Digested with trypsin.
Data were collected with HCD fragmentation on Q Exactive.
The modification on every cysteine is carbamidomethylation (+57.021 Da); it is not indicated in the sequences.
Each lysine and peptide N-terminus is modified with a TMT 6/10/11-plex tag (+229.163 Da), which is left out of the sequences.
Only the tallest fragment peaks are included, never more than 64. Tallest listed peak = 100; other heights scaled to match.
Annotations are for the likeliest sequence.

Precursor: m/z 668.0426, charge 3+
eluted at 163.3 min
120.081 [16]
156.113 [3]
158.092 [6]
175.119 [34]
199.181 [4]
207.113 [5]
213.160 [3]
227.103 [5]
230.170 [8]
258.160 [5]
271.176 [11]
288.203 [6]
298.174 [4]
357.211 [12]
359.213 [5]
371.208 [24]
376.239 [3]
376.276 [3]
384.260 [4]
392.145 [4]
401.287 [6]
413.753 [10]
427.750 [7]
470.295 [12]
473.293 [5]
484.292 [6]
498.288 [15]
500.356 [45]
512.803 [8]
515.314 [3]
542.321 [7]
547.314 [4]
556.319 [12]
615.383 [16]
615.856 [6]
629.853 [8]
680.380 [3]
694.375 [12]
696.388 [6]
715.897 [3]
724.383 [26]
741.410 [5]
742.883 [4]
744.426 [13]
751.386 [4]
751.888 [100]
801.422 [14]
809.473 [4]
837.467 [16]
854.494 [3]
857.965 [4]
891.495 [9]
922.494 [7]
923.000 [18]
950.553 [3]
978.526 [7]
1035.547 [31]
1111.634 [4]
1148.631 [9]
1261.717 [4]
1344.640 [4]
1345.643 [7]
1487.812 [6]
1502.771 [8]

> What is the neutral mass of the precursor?
That works out to 2001.106 Da: (m/z − 1.00728) × 3.

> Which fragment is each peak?
* 175.119 = y1 +R
* 288.203 = y2 +I
* 401.287 = y3 +L
* 500.356 = y4 +V
* 615.383 = y5 +D
* 744.426 = y6 +E
* 891.495 = y7 +F
* 978.526 = y8 +S
* 1035.547 = y9 +G
* 1148.631 = y10 +L
* 1261.717 = y11 +L
* 1487.812 = y13 +PE
* 359.213 = b1 +E
* 515.314 = b2 +R
* 258.160 = b2 2+
* 741.410 = b4 +PE
* 371.208 = b4 2+
* 854.494 = b5 +L
* 427.750 = b5 2+
* 484.292 = b6 2+ +L
* 512.803 = b7 2+ +G
* 1111.634 = b8 +S
* 556.319 = b8 2+
* 629.853 = b9 2+ +F
* 694.375 = b10 2+ +E
* 1502.771 = b11 +D
* 751.888 = b11 2+
* 801.422 = b12 2+ +V
* 857.965 = b13 2+ +L
* 158.092 = y1-NH3
* 271.176 = y2-NH3
* 384.260 = y3-NH3
* 498.288 = b2-NH3
* 298.174 = b3-NH3 2+
* 724.383 = b4-NH3
* 837.467 = b5-NH3
* 950.553 = b6-NH3
* 547.314 = b8-H2O 2+
* 742.883 = b11-H2O 2+
* 213.160 = internal-VL
* 227.103 = internal-PE
* 392.145 = internal-FED
* 120.081 = imm(F)
* 230.170 = intact tag

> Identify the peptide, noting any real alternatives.
ERPELLGSFEDVLIR, secure, 99%